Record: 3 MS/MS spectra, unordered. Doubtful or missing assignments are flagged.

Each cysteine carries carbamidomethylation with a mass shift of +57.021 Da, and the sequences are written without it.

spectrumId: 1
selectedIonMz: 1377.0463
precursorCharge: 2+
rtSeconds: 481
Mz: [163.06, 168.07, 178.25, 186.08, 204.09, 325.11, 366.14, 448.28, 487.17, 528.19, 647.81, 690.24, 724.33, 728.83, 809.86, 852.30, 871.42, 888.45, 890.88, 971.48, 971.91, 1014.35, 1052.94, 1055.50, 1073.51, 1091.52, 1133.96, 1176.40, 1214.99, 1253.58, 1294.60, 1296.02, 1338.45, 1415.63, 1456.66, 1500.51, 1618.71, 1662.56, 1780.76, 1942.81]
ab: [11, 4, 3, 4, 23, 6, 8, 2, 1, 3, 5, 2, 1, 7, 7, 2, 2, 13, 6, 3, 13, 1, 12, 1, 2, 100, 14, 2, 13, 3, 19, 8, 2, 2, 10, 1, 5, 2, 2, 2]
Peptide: not identified

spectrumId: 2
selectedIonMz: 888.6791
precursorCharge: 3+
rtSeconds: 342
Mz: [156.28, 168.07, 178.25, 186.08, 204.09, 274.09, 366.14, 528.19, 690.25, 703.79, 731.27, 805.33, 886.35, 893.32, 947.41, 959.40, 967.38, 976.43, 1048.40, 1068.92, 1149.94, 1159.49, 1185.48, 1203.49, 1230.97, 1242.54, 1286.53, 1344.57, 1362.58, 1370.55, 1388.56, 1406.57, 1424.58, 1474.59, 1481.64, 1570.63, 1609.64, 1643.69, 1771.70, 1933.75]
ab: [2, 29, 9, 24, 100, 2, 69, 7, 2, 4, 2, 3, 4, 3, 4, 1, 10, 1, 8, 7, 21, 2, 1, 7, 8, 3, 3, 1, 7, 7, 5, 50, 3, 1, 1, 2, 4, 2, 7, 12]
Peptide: no confident match

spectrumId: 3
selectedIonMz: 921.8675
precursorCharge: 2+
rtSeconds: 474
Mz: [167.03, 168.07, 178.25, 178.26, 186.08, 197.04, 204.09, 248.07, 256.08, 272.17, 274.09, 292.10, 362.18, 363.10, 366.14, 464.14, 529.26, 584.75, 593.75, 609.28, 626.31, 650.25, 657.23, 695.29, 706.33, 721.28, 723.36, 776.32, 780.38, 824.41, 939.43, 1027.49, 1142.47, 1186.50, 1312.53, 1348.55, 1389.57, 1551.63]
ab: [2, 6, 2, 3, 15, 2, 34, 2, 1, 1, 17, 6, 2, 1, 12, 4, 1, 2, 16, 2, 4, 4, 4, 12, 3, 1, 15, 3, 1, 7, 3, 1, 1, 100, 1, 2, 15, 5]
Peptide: SCDTPPPCPR, carrying O-linked sugar of composition HexNAc1Hex1NeuAc1 (+656.228 Da) at an undetermined site (90%)
What each peak is: 1186.50 [Y0], 204.09 [oxonium HexNAc], 274.09 [oxonium NeuAc-H2O], 593.75 [Y0^2], 723.36 [y6], 186.08 [oxonium HexNAc-H2O], 1389.57 [Y1], 695.29 [Y1^2], 366.14 [oxonium HexHexNAc], 824.41 [y7], 292.10 [oxonium NeuAc], 168.07 [oxonium HexNAc-2H2O], 657.23 [oxonium HexHexNAcNeuAc], 464.14 [b4], 626.31 [y5], 939.43 [y8], 706.33 [y6-NH3], 362.18 [y6^2], 248.07 [b2], 609.28 [y5-NH3], 272.17 [y2], 363.10 [b3], 529.26 [y4]

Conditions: Origin (species): Homo sapiens. Digest: trypsin. Note that the data were acquired on Orbitrap Fusion Lumos with HCD fragmentation.